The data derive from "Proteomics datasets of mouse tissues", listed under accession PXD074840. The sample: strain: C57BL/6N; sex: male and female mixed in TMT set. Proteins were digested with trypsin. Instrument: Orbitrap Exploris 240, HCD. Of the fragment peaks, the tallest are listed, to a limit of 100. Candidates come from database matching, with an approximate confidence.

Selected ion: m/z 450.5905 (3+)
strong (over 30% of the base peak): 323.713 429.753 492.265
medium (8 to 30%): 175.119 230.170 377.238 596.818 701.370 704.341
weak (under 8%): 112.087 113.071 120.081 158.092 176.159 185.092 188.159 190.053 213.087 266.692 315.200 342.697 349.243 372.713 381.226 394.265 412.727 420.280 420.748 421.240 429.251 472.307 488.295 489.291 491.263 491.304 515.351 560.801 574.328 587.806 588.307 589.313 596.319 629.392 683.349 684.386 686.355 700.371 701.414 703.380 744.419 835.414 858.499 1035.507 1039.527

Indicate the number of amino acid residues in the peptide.
A total of 7 residues.

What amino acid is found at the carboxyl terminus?
It is arginine (R).

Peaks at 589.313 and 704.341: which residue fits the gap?
The gap is 115.028, which matches aspartate (D), residue mass 115.027.

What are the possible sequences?
[TMT6plex]-FDPDNK[TMT6plex]R, 99%

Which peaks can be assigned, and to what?
immonium R-NH3 112.087
immonium F 120.081
y1-NH3+ 158.092
y1+ 175.119
internal-DP-CO 185.092
internal-DP 213.087
cleaved tag 230.170
y2++ 266.692
y3-NH3++ 315.200
y3++ 323.713
a1+ 349.243
y4-NH3++ 372.713
b1+ 377.238
y4++ 381.226
y5-H2O++ 420.748
y5-NH3++ 421.240
y5++ 429.753
internal-NK[TMT6plex] 472.307
b2+ 492.265
y2-NH3+ 515.351
b3+ 589.313
y3-NH3+ 629.392
internal-PDNK[TMT6plex] 684.386
b4+ 704.341
y4-NH3+ 744.419
y5+ 858.499

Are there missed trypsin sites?
Missed cleavages: 1; C-terminal to K6.